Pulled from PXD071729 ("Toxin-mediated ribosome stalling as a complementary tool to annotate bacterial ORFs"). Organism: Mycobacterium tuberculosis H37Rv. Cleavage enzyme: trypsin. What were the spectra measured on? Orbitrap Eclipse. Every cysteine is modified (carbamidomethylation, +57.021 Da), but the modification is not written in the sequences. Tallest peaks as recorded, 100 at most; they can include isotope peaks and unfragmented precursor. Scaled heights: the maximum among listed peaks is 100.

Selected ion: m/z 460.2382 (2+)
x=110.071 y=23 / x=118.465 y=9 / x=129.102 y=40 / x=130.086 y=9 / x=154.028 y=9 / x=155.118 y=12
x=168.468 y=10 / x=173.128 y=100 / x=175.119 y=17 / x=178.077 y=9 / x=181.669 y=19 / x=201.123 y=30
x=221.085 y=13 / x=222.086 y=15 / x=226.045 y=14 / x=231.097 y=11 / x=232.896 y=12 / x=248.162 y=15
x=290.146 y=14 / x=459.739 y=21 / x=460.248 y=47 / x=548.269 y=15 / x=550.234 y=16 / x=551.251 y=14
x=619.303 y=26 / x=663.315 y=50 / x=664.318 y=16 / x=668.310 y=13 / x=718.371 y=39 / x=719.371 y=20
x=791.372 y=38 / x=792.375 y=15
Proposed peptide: KQIMEDR (near certain, 99%)
Mods: none
Elemental formula: C37H66N12O13S
Calculated mass: 918.4593 Da
Precursor mass error: +2.8 ppm
Bonds covered: 5 of 6
Protein: Cytokinin riboside 5'-monophosphate phosphoribohydrolase (log, O05306)
Position in protein: 99-105
Organism: Mycobacterium tuberculosis
Measured neutral mass: 918.462 Da
Peak labels: 175.119: y(1) | 290.146: y(2) | 550.234: y(4) | 663.315: y(5) | 791.372: y(6) | 664.318: y(5) M+1 | 792.375: y(6) M+1